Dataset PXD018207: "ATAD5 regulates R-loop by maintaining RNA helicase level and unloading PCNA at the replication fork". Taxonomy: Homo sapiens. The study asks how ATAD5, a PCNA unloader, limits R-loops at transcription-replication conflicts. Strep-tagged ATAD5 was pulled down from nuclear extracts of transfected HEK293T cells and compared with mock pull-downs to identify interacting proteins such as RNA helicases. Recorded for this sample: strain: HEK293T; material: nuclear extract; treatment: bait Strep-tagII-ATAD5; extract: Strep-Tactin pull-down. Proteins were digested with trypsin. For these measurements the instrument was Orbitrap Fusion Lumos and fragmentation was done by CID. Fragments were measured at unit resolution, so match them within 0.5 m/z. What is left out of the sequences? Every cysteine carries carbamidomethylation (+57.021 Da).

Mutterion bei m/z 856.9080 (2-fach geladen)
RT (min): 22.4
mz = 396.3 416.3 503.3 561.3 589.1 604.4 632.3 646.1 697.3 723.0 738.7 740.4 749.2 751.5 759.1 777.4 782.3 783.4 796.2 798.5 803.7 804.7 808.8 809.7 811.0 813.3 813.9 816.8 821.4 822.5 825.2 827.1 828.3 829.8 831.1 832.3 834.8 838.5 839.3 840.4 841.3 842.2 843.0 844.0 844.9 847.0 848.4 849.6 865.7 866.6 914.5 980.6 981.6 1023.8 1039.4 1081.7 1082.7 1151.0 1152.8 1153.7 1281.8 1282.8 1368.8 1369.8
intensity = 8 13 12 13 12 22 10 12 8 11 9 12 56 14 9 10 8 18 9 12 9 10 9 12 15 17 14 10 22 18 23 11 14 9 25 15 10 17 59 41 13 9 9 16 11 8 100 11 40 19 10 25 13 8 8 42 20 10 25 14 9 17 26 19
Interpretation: SEKSEATDGGFTSQIR, 0.99
Chemical formula: C70H113N21O29
Monoisotopic mass: 1711.8013 Da
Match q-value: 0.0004
Protein: ATPase family AAA domain-containing protein 5 (ATAD5, Q96QE3)
Protein positions: 676-691
Measured neutral mass: 1711.801 Da
Identified fragments: y3 = 416.3; y4 = 503.3; y6 = 751.5; y7 = 808.8; y8 = 865.7; y9 = 980.6; y10 = 1081.7; y11 = 1152.8; y12 = 1281.8; y13 = 1368.8; y14^2 = 749.2; b5 = 561.3; b6 = 632.3; y5 or a6 = 604.4; y8 M+1 = 866.6; y9 M+1 = 981.6; y10 M+1 = 1082.7; y11 M+1 = 1153.7; y13 M+1 = 1369.8